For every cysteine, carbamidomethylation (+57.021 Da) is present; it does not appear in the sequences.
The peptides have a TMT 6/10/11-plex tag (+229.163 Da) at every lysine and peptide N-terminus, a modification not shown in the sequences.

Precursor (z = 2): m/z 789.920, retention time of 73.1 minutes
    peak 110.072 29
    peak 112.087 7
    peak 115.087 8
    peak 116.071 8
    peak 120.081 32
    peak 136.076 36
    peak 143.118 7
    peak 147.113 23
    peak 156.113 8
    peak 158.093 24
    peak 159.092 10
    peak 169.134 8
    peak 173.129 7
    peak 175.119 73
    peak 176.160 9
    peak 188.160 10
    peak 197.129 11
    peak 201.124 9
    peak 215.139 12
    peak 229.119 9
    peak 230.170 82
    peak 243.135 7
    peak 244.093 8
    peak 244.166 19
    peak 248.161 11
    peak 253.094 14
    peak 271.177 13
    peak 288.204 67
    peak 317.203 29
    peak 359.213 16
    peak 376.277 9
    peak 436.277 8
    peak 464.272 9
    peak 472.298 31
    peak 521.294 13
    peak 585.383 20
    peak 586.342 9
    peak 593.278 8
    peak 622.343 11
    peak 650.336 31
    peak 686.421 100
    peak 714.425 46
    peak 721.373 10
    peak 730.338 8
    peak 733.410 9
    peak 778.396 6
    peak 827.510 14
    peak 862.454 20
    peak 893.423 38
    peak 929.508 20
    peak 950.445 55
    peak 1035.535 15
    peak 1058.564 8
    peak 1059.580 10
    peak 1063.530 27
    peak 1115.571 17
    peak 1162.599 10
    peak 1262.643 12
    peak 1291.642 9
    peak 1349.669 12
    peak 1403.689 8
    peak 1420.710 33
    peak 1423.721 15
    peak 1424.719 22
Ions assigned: y1 (175.119), y2 (288.204), y6 (686.421), y9 (929.508), y11 (1115.571), y12 (1262.643), b1 (317.203), b2 (464.272), b3 (521.294), b4 (650.336), b5 (721.373), b6 (778.396), b7 (893.423), b8 (950.445), b9 (1063.530), b10 (1162.599), b11 (1291.642), y1-NH3 (158.093), y2-NH3 (271.177), a2 (436.277), a4 (622.343), a9 (1035.535), internal VE-CO (201.124), internal EL-CO (215.139), internal VE (229.119), internal EL (243.135), internal AGD (244.093), imm R-NH3 (112.087), imm F (120.081), whole tag (230.170)
Candidate peptides:
#1 SFGEAGDGLVELR: confident, 99%
Chemical formula: C66[13C]4H112N17[15N]O23 | Calculated mass: 1577.8252 Da | Bond coverage: 12 of 12 | Residues the ladder does not order: none

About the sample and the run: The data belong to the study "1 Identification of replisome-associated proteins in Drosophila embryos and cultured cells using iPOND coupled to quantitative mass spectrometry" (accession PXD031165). Derived from Drosophila melanogaster. Conditions of this sample: extract: iPOND streptavidin pull-down of EdU-labelled nascent chromatin; multiplexed conditions: EdU pulse and thymidine chase replicates. The enzyme used for digestion was trypsin. These are HCD spectra.